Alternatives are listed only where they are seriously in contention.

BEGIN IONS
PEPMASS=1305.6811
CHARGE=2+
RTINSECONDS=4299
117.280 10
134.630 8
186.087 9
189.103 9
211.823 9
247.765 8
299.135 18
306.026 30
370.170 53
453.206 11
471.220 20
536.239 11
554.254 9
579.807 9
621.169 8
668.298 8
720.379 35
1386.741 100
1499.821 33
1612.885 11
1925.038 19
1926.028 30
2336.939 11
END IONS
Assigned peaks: {"y6": 720.379, "y12": 1386.741, "y13 +L": 1499.821, "y14 +L": 1612.885, "y17 +PSQ": 1925.038, "b3 +[Acetyl]-AAN": 299.135, "b4 +A": 370.170, "b5 +T": 471.220, "b5-H2O": 453.206, "b6-H2O": 554.254, "b7-H2O": 668.298, "int(AN)": 186.087, "y17 isotope": 1926.028}
Sequence: [Acetyl]-AANATTNPSQLLPLELVDKC[Carbamidomethyl]IGSR (0.90)
Modifications: acetylation on the N-terminus and carbamidomethylation on C20
Calculated mass: 2609.3483 Da
Matched intensity: 76%
Protein match: U6 snRNA-associated Sm-like protein LSm5 (LSM5, Q9Y4Y9)
Position in protein: 2-25
Species: Homo sapiens
Precursor neutral mass: 2609.348 Da

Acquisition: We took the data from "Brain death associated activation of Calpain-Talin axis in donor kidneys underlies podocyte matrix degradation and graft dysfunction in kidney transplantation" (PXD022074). Sample organism: Homo sapiens. Digestion of the proteins employed trypsin. Instrument | Q Exactive HF.